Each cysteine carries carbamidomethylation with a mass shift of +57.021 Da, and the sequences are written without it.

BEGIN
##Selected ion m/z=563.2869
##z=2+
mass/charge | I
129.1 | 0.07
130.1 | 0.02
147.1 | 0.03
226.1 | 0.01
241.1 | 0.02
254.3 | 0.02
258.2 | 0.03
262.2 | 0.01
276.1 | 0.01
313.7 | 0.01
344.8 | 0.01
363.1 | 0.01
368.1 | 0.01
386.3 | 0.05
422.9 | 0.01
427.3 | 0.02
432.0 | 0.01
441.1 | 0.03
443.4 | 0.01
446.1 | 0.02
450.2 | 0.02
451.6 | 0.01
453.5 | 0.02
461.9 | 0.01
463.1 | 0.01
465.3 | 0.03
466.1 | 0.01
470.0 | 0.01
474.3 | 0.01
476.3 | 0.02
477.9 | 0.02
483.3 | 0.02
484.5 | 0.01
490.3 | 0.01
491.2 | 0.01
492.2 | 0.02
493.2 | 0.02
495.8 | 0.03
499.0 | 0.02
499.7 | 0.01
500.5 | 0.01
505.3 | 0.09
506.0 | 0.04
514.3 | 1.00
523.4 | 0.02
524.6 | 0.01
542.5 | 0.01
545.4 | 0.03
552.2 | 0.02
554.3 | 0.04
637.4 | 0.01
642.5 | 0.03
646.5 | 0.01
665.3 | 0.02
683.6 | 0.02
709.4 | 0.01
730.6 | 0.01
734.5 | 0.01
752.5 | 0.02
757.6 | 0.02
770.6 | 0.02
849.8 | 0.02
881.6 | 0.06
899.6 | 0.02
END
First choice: TRKPS[Phospho]LSEK
How sure: likely
Not ruled out: TRKPSLS[Phospho]EK (unlikely)
Measured neutral mass: 1124.559 Da
Peak annotations under the best match:
147.1 y1
386.3 b3
129.1 y1-H2O
545.4 y5-H3PO4
642.5 y6-H3PO4
241.1 b2-NH3
465.3 b4-H2O
752.5 b7-H3PO4
881.6 b8-H3PO4
514.3 precursor-H3PO4^2+
554.3 precursor-H2O^2+

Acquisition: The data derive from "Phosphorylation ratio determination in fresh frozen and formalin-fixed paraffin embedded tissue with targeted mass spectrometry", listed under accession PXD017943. The sample was obtained from Homo sapiens. Tandem mass spectra were obtained on Orbitrap Fusion Lumos. Fragments were measured at unit resolution, so match them within 0.5 m/z.